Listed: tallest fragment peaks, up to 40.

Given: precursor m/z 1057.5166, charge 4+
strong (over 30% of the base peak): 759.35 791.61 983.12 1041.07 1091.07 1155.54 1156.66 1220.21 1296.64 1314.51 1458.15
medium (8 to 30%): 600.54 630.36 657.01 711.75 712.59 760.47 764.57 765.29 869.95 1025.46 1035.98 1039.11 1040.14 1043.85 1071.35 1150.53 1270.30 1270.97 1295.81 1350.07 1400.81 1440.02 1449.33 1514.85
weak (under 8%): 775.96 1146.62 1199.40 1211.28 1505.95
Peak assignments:
* 775.96 = y13^2+
* 869.95 = y15^2+
* 983.12 = y17^2+
* 1091.07 = y19^2+
* 1155.54 = y20^2+
* 1220.21 = y21^2+
* 1270.97 = y22^2+
* 1314.51 = y23^2+
* 1350.07 = y24^2+
* 1458.15 = y26^2+
* 1156.66 = y31^3+
* 630.36 = b4
* 759.35 = b5
* 1071.35 = b8
* 1199.40 = b9
* 600.54 = b9^2+
* 657.01 = b10^2+
* 1146.62 = y20-18^2+
* 1211.28 = y21-18^2+
* 760.47 = b5 M+1
Potential peptides:
1. [TMT6plex]-TLSVEPSQQLDTASTEETDPETSQPEPNRPSELDLR at M+1: 85%
PTMs: a TMT 6/10/11-plex tag on the N-terminus
Backbone bonds with an ion: 14 of 35
Source protein: Gem-associated protein 5 (GEMIN5, Q8TEQ6)
Position in protein: 1309-1344
Organism: Homo sapiens
Observed mass: 4226.037 Da (M+1 peak)
Residues whose order the peaks leave open: T1-V4, P6-Q8, D11-T12, T18-D19, P20-E21, T22-S23, Q24-R36

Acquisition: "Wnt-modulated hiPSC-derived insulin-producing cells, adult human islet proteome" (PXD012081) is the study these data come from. The material is from Homo sapiens. Experimental condition: run type: fraction series; material: hiPSC-derived pancreatic endocrine cells and adult pancreatic islets (mixed in TMT pool); extract: basic pH reversed-phase peptide fraction. Cleavage enzyme: trypsin. The instrument was Orbitrap Fusion, and the fragmentation method was CID. Fragment tolerance: 0.5 m/z.